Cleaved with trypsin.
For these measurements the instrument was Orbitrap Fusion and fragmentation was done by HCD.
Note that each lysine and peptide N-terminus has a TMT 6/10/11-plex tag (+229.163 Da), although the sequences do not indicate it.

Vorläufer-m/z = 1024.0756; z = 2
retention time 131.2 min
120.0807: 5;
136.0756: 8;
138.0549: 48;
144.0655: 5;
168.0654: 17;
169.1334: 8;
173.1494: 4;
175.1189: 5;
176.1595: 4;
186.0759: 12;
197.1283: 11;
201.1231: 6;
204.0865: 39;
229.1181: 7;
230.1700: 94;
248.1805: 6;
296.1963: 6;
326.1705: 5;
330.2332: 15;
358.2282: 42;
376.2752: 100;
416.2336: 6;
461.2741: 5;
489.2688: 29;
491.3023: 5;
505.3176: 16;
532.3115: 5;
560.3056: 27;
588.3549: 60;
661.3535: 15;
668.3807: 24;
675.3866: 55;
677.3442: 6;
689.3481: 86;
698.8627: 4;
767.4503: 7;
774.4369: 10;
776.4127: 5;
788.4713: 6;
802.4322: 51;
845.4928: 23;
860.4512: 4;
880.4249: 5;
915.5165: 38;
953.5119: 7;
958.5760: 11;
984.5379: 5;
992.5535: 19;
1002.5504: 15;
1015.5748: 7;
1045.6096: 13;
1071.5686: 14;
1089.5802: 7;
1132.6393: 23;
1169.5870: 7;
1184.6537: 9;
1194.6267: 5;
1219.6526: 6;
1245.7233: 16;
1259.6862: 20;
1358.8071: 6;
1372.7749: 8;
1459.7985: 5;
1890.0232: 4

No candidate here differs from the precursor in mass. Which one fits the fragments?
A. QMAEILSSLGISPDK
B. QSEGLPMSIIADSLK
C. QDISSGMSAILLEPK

A, QMAEILSSLGISPDK.

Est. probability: 0.99
Peak assignments: 376.28 y1, 491.30 y2, 588.35 y3, 675.39 y4, 788.47 y5, 845.49 y6, 958.58 y7, 1045.61 y8, 1132.64 y9, 1245.72 y10, 1358.81 y11, 358.23 b1, 489.27 b2, 560.31 b3, 689.35 b4, 802.43 b5, 915.52 b6, 1002.55 b7, 1089.58 b8, 1259.69 b10, 1372.77 b11, 1459.80 b12, 984.54 b7-H2O, 1071.57 b8-H2O, 1184.65 b9-H2O, 330.23 a1, 461.27 a2, 532.31 a3, 661.35 a4, 774.44 a5, 201.12 int(LS), 230.17 whole tag